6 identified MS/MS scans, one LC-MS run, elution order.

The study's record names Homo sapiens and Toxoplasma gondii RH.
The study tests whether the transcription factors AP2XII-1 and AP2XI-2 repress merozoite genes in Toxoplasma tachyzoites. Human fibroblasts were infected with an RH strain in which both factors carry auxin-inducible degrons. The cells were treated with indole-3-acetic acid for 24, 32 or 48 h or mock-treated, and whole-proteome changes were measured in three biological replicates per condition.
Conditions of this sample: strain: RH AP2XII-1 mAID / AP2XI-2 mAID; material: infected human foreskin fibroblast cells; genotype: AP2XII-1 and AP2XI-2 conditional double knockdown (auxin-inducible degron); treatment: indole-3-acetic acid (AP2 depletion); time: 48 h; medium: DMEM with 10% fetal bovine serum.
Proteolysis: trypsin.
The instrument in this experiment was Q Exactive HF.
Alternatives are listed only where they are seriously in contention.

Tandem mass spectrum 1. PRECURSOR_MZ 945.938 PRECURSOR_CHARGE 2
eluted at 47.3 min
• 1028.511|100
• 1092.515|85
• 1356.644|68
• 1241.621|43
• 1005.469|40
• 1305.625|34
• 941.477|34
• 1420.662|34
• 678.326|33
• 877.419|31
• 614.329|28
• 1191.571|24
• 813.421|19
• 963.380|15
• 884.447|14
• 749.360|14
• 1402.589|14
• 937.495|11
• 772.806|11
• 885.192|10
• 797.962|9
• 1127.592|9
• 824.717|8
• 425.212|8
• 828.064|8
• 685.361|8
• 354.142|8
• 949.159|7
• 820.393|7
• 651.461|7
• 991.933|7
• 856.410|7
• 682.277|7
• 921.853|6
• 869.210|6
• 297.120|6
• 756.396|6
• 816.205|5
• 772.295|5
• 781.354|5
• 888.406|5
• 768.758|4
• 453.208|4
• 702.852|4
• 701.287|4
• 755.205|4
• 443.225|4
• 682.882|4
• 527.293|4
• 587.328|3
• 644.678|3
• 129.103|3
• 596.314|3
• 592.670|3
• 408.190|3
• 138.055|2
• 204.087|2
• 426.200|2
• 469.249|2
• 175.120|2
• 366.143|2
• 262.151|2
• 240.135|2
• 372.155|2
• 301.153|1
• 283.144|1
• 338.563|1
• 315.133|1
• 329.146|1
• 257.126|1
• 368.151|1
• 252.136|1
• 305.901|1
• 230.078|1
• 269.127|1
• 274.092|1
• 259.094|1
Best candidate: EGQGVDGGVSGAGAAPTAM[Oxidation]SR [99%]
Fragment ions:
ion	m/z
y1	175.12
internal DGG	230.08
internal AAP	240.14
internal GAGA	257.13
y2	262.15
b3-H2O	297.12
internal GGVS	301.15
b3	315.13
internal GVDG	329.15
b4-H2O	354.14
b4	372.16
b5-H2O	453.21
y6-CH4SO	614.33
y6	678.33
b8-H2O	682.28
y7-CH4SO	685.36
y7	749.36
b9-H2O	781.35
y9-CH4SO	813.42
y8	820.39
y9	877.42
y11-CH4SO	941.48
y11	1005.47
y12-CH4SO	1028.51
y12	1092.52
y13	1191.57
y15-CH4SO	1241.62
y15	1305.63
y16	1420.66

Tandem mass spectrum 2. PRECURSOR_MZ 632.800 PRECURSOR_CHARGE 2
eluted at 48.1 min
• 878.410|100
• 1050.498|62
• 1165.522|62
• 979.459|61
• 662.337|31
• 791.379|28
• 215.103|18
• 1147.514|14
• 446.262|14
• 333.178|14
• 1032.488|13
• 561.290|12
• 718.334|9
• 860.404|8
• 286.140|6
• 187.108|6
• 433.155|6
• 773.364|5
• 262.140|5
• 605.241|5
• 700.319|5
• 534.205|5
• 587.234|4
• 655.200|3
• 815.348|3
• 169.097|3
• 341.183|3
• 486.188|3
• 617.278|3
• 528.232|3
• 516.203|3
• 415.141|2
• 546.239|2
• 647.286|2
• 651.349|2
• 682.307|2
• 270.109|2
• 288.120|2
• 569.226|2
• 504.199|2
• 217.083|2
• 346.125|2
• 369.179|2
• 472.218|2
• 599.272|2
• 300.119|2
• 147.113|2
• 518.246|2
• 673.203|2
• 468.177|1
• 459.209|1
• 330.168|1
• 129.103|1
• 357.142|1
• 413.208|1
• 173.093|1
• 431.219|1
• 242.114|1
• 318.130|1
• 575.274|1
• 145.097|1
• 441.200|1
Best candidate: VDATSETDIADK [99%]
Fragment ions:
ion	m/z
y1-H2O	129.10
internal AT-CO	145.10
y1	147.11
internal AT	173.09
a2	187.11
b2	215.10
internal SE	217.08
y2	262.14
internal DAT-H2O	270.11
b3	286.14
internal DAT	288.12
internal TSE-H2O	300.12
internal TSE	318.13
internal TDI	330.17
y3	333.18
internal ETD	346.13
b4-H2O	369.18
internal SETD	433.16
y4	446.26
internal ETDI	459.21
y5	561.29
y6	662.34
y7-H2O	773.36
y7	791.38
y8-H2O	860.40
y8	878.41
y9	979.46
y10-H2O	1032.49
y10	1050.50
y11-H2O	1147.51
y11	1165.52

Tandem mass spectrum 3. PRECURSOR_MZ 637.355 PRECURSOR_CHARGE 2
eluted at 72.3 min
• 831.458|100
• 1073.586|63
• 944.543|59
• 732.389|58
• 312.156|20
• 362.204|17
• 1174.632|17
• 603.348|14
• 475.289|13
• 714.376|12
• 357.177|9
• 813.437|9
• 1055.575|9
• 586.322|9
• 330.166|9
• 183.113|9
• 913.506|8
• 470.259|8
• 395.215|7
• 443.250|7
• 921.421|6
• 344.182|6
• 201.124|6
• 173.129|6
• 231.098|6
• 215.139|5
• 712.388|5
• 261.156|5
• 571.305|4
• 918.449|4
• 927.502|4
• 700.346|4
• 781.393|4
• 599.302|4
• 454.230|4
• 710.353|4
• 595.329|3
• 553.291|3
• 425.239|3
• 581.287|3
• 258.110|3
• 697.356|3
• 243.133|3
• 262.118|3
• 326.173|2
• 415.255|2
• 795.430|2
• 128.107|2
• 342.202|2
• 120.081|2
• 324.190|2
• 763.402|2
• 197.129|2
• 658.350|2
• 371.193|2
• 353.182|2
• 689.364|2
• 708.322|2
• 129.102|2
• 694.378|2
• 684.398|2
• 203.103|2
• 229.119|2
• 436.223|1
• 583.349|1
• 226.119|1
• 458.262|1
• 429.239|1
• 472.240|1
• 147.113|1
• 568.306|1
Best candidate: VTEIVEQITNK [99%]
Fragment ions:
ion	m/z
y1-H2O	129.10
y1	147.11
a2	173.13
b2-H2O	183.11
internal IT-H2O	197.13
b2	201.12
internal TE-CO	203.10
internal IT	215.14
internal VE	229.12
internal TE	231.10
internal EI	243.13
internal EQ	258.11
y2	261.16
b3-H2O	312.16
internal EIV-H2O	324.19
internal TEI-H2O	326.17
b3	330.17
internal EIV	342.20
internal TEI	344.18
internal EQI-H2O	353.18
internal VEQ	357.18
y3	362.20
internal EQI	371.19
a4	415.26
b4-H2O	425.24
b4	443.25
y4-NH3	458.26
internal IVEQ	470.26
internal EQIT	472.24
y4	475.29
y5-NH3	586.32
y5	603.35
y6-H2O	714.38
y6	732.39
y7	831.46
y8	944.54
y9-H2O	1055.58
y9	1073.59
y10	1174.63

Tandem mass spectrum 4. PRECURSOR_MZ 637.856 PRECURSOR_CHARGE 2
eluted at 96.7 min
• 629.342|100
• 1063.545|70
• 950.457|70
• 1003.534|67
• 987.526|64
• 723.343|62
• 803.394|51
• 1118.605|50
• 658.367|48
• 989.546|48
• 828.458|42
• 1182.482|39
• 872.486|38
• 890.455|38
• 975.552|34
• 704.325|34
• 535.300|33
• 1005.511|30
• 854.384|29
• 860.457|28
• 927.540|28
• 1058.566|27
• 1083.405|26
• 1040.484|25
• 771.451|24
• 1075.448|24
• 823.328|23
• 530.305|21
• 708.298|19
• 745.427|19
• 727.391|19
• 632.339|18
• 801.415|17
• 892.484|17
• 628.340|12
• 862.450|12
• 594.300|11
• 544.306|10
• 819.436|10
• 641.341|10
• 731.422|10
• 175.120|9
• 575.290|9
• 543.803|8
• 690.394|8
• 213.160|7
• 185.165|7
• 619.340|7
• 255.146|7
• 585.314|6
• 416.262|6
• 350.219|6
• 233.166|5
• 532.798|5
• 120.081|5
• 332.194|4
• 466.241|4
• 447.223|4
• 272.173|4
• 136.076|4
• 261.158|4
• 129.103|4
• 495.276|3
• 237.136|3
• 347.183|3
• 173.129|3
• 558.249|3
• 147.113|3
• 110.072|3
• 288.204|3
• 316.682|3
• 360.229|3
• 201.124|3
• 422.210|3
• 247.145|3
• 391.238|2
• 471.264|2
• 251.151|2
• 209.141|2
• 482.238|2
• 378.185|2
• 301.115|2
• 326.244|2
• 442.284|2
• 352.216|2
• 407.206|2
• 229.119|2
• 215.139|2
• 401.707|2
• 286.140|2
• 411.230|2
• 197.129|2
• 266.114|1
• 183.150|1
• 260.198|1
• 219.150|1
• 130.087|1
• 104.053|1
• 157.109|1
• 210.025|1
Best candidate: RIWEAAYLPR [99%]
Fragment ions:
ion	m/z
Imm-Y	136.08
y1-H2O	157.11
y1	175.12
y2-NH3	255.15
y2	272.17
y7-NH3²⁺	401.71
b4	585.31
precursor-NH3²⁺	629.34
y6	690.39
b6	727.39
y7	819.44
b7	890.46
b8	1003.53
y8	1005.51
y9	1118.61
Probable co-eluting peptide: HVQTAGEMADTLQNQLR, charge 3, m/z 637.99; its peaks: b2 237.14, y2 288.20, y3 416.26, b4 466.24, y4 530.31, b6 594.30, y5 658.37, b7 723.34, y6 771.45, b8 854.38, y8 987.53, y9 1058.57

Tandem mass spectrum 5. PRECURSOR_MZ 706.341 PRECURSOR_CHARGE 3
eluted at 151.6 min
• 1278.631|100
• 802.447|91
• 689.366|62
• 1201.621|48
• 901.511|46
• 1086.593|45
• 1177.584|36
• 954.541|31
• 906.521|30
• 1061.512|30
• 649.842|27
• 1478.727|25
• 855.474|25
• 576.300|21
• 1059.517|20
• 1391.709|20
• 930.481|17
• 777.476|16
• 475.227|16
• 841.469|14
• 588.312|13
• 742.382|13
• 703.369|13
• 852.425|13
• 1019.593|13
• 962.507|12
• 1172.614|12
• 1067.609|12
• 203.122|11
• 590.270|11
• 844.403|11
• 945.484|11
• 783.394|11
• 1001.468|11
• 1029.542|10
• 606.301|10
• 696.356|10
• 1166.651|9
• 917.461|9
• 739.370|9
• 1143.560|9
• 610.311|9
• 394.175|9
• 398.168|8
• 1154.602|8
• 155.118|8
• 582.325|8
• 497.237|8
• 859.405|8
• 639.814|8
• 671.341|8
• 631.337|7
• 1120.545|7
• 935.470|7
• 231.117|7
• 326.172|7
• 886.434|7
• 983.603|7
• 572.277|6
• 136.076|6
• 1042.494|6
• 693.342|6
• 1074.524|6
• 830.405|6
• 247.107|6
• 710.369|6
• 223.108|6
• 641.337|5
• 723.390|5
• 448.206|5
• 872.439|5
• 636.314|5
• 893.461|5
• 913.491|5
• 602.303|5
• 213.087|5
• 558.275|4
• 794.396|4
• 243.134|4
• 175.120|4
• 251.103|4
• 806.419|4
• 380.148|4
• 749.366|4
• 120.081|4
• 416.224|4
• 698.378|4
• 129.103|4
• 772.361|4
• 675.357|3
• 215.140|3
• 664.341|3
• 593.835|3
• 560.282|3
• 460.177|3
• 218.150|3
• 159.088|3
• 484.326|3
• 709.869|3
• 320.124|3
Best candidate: VMASYSSITDMELIKDDAK [90%]
Fragment ions:
ion	m/z
y1-H2O	129.10
Imm-Y	136.08
a2	203.12
y2	218.15
b2	231.12
y4	448.21
y5	576.30
y11²⁺	639.81
y12²⁺	696.36
y14²⁺	783.39
y8-H2O	913.49
y10	1177.58
y11	1278.63
y12	1391.71
y13	1478.73
Probable co-eluting peptide: ETLLVLTDTLHR, charge 2, m/z 705.90; its peaks: y1 175.12, y5 641.34, y6 742.38, y7 855.47, y8 954.54

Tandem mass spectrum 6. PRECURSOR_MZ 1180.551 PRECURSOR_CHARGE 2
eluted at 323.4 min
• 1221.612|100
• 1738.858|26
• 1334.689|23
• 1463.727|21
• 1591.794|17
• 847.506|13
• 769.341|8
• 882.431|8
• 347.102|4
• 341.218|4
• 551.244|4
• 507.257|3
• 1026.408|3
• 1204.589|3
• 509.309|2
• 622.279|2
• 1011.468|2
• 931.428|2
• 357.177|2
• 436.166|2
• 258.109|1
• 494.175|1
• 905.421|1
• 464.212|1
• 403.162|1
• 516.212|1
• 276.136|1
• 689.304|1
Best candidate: DAC[Carbamidomethyl]FQFQELPLELFASSSDR [99%]
Fragment ions:
ion	m/z
internal QE	258.11
internal FQ	276.14
b3	347.10
internal C[Carbamidomethyl]FQ	436.17
y4	464.21
b4	494.18
y5	551.24
y6	622.28
y7	769.34
y8	882.43
y9	1011.47
b8	1026.41
y11-NH3	1204.59
y11	1221.61
y12	1334.69
y13	1463.73
y14	1591.79
y15	1738.86